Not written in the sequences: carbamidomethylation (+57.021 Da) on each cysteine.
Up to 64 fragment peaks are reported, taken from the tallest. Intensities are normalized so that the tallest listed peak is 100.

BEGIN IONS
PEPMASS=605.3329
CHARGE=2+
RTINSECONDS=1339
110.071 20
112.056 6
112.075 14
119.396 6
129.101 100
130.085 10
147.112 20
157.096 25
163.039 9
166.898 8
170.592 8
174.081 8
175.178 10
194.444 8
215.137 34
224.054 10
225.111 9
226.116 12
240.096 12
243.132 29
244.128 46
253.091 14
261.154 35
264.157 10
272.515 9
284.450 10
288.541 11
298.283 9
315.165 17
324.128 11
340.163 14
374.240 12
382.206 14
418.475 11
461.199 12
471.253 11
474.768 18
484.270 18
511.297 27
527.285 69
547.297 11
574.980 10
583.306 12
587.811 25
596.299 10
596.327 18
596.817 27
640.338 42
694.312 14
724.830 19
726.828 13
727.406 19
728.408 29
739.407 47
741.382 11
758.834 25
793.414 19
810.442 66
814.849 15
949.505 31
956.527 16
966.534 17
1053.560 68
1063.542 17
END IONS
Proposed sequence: GVSK(fo)AVEHINK (confidence 90%)
Modifications: formylation on K4 | Calculated monoisotopic mass: 1208.6513 Da | Matched intensity: 60%
Identified fragments: imm H (110.07) | a2 (129.10) | y1-NH3 (130.09) | y1 (147.11) | b2 (157.10) | b3-H2O (226.12) | b3 (244.13) | y2 (261.15) | internal SK(fo)A (315.17) | y3 (374.24) | b4-H2O (382.21) | b5 (471.25) | y8-H2O^2 (474.77) | y4 (511.30) | y9^2 (527.29) | precursor-H2O^2 (596.33) | precursor-NH3^2 (596.82) | y5 (640.34) | y6 (739.41) | y7-NH3 (793.41) | y7 (810.44) | b9 (949.51) | y8 (966.53) | y9 (1053.56) | b10 (1063.54)

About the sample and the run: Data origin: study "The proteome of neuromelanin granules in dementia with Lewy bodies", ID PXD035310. The sample under study is from Homo sapiens. Protease for the digest: trypsin. Mass spectrometer: Orbitrap Fusion Lumos. Fragmentation method: HCD.